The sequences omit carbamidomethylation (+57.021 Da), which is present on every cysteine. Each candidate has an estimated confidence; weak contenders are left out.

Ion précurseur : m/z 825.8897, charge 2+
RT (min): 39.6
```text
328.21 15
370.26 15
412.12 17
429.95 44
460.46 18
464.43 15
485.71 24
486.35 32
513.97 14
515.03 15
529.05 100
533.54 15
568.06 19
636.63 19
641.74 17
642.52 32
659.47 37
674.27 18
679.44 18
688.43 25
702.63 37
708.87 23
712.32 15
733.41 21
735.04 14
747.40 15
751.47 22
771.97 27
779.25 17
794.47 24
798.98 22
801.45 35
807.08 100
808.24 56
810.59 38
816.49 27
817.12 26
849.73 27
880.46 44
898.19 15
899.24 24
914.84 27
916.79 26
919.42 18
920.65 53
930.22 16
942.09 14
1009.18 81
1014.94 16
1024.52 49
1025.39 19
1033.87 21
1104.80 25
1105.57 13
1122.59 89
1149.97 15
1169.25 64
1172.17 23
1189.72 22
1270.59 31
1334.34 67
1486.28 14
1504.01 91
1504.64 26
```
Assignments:
| m/z | ion |
|---|---|
| 412.12 | b4-H2O |
| 429.95 | b4 |
| 464.43 | y4 |
| 529.05 | b5 |
| 751.47 | y7 |
| 817.12 | precursor-H2O++ |
| 880.46 | y8 |
| 1009.18 | y9 |
| 1122.59 | y10 |
| 1334.34 | b12 |
| 1504.64 | b14 |
Call: [Gln->pyro-Glu]-QTCGVLEEDTAFGIK 0.99
Mods: cyclisation to pyroglutamate on the N-terminus | Molecular formula: C71H111N17O26S | Mass error: +2.5 ppm | Explained intensity: 27% | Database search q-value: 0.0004 | Taxon: Anaerotignum neopropionicum | Measured neutral mass: 1649.765 Da | Residues whose order the peaks leave open: Q1-G4, D9-A11, G13-I14

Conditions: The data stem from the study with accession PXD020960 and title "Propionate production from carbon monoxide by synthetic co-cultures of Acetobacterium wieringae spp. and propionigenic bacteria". Species listed for the study: Acetobacterium wieringae and Anaerotignum neopropionicum DSM 3847. Sample details: strain: Acetobacterium wieringae strain JM + Anaerotignum neopropionicum DSM 3847; material: cell pellet; treatment: carbon monoxide with 20 mM acetate; medium: basal medium with 1 mM formate, 0.1 g/L yeast extract, 20 mM acetate, CO/N2/CO2 (50:30:20) headspace; time: day 15; extract: SDS lysate, in-gel trypsin digest; fraction: gel slice 1. The proteins underwent trypsin digestion. Measured on LTQ Orbitrap (CID). Fragment m/z values are accurate only to about 0.5.